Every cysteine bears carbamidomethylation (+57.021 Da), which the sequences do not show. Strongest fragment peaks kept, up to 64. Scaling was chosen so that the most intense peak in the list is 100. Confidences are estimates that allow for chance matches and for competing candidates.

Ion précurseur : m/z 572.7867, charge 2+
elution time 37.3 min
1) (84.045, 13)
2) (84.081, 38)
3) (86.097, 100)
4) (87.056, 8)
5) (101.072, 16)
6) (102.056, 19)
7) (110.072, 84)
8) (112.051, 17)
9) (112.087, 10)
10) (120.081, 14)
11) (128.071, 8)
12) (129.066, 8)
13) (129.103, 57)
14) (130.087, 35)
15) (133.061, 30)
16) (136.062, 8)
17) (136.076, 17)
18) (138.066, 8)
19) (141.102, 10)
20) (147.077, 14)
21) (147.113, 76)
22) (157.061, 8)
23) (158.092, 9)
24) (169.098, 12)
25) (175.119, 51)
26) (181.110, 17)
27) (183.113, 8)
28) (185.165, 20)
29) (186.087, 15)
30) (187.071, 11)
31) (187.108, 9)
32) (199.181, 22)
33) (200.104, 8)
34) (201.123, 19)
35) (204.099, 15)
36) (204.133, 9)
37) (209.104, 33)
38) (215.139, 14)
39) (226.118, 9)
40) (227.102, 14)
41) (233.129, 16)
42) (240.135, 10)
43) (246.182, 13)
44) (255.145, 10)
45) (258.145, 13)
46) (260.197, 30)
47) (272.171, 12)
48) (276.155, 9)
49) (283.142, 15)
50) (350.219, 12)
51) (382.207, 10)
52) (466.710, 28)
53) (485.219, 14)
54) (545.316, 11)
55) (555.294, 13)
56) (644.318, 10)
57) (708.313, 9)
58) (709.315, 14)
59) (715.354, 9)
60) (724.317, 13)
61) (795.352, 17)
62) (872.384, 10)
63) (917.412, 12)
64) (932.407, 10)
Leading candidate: VIHAFGDEEK
Assignment confidence: almost certain
PTMs: none
Formula: C51H77N13O17
Bonds covered: 5 of 9
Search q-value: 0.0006
Protein match: Activating signal cointegrator 1 complex subunit 3 (CELE_Y54E2A.4, Q9XWI1)
Residues: 190-199
Peak labels: L/I immonium 86.097; H immonium 110.072; y1 147.113; y1-H2O 129.103; K-NH3 immonium 84.081; y1-NH3 130.087; y8++ 466.710; a2 185.165; E immonium 102.056; y7 795.352; F immonium 120.081; y2-H2O 258.145; y6 724.317; E-H2O immonium 84.045; b3 350.219; y8 932.407; y2 276.155

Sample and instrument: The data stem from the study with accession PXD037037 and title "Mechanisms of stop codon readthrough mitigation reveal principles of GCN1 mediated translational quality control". Species in the dataset: Caenorhabditis elegans and Homo sapiens. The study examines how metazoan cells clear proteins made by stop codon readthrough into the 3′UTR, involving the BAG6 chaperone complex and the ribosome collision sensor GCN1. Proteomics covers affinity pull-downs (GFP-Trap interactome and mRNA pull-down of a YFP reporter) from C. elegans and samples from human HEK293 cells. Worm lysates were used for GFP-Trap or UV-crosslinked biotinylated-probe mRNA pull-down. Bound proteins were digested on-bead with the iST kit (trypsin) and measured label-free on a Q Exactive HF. Proteolysis: trypsin. The fragmentation method was HCD, and the measurements were made on Q Exactive HF.